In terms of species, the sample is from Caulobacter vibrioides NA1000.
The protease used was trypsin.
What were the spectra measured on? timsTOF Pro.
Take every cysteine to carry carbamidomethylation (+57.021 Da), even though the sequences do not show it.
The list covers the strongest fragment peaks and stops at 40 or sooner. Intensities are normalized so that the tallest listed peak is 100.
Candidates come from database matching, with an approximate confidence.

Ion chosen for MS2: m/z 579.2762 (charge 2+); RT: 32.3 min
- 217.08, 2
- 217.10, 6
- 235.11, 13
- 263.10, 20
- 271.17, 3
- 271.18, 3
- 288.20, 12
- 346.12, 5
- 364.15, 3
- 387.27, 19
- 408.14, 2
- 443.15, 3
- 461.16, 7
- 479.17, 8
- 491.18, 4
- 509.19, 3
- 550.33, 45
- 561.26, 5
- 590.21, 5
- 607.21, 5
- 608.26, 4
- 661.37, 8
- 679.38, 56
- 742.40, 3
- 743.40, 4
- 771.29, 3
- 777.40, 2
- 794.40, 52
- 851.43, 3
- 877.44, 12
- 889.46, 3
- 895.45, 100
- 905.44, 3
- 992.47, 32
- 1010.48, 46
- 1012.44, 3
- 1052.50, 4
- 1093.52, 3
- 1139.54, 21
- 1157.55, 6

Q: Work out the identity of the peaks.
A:
288.20	y2
387.27	y3
550.33	y4
679.38	y5
794.40	y6
895.45	y7
1010.48	y8
263.10	b2
364.15	b3
479.17	b4
771.29	b6
271.18	y2-NH3
661.37	y5-H2O
877.44	y7-H2O
992.47	y8-H2O
590.21	b5-H2O
235.11	a2
1157.55	precursor
217.08	internal DT
408.14	internal DEY
509.19	internal TDEY

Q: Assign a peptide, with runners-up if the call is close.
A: {"FDTDEYVIR": "very strong, 99%"}

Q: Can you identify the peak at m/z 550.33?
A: The ion observed at m/z 550.33 is y4. It represents the last 4 residues (YVIR), charge 1+.

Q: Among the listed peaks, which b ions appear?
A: b2, b3, b4 and b6.

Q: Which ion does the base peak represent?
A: The annotation at m/z 895.45 is y7, which stands for the last 7 residues (TDEYVIR), charge 1+.